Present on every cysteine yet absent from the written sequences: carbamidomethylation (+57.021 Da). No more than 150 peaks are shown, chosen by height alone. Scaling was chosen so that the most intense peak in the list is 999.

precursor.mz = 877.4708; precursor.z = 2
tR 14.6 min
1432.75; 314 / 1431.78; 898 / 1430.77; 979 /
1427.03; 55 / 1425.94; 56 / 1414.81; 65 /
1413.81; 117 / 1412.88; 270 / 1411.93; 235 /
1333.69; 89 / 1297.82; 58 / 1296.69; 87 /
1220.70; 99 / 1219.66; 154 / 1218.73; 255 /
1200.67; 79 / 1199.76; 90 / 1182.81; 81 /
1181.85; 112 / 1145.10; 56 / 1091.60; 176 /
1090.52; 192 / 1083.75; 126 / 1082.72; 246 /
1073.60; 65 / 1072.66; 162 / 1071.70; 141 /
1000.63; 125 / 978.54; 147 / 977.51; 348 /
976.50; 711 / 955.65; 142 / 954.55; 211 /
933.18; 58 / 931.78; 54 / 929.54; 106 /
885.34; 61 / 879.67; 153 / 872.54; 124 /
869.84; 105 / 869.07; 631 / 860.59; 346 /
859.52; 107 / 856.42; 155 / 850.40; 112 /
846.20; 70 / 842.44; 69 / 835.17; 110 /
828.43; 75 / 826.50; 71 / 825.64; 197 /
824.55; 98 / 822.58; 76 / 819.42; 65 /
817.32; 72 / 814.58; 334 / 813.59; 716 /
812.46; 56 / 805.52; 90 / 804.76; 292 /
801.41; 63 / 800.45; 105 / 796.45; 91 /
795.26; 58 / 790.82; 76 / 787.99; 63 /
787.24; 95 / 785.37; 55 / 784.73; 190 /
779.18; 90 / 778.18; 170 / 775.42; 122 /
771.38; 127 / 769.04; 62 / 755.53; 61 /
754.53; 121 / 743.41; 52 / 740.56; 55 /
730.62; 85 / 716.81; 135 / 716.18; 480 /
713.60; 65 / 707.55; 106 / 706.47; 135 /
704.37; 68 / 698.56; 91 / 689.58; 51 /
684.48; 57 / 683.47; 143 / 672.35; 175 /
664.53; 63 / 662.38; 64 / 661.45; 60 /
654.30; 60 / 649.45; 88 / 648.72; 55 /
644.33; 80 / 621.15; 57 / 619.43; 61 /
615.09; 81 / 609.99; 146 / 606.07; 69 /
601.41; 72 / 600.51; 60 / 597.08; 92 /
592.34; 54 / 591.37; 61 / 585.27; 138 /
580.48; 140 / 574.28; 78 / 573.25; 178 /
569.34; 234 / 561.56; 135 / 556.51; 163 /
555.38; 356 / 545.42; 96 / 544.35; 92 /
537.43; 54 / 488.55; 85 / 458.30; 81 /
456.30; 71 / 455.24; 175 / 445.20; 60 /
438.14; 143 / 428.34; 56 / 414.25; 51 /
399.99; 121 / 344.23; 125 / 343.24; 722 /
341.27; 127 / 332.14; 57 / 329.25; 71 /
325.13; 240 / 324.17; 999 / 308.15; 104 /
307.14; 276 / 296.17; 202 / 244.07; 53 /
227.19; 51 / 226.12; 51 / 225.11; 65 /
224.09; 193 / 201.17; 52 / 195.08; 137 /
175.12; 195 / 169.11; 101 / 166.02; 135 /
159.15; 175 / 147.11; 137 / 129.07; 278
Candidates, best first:
  KAEEDVKEAAKPDPVK | 0.99
Molecular formula: C76H128N20O27; Calculated mass: 1752.9258 Da; Precursor mass error: +0.7 ppm; Bonds covered: 12 of 15; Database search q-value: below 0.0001; Organism: Toxoplasma gondii; Precursor neutral mass: 1752.927 Da; Order not fixed by the main ion series: E4-D5, P12-D13, P14-V15
Ions assigned: y(3) (343.24); y(15)^2 (813.59); y(5) (555.38); y(10) (1082.72); b(13) (1411.93); y(9) (954.55); y(8) (825.64); b(5) (573.25); b(6) (672.35); y(14)^2 (778.18); y(5) iso1 (556.51); y(6) (683.47); y(9) iso1 (955.65); b(10) (1071.70); y(1) (147.11); y(10) iso1 (1083.75); b(9) (1000.63); y(7) (754.53); y(11) (1181.85); b(8) (929.54); b(7) (800.45); a(5) (545.42); b(11) (1199.76); y(12) or b(12) (1296.69); y(11) iso1 (1182.81); b(4) or y(4) (458.30); a(6) (644.33); b(11) iso1 (1200.67); b(5) iso1 (574.28); y(8) iso1 (826.50); b(3) (329.25); y(13)^2 (713.60); b(7) iso1 (801.41); y(7) iso1 (755.53); b(6)-H2O (654.30); y(6) iso1 (684.48); y(13) (1425.94); y(13) iso1 (1427.03); y(5)-H2O (537.43)

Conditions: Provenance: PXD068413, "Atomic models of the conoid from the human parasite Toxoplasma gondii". The sample was prepared from Toxoplasma gondii. Digested with trypsin. Recorded on Orbitrap Eclipse. Fragment m/z values are accurate only to about 0.5.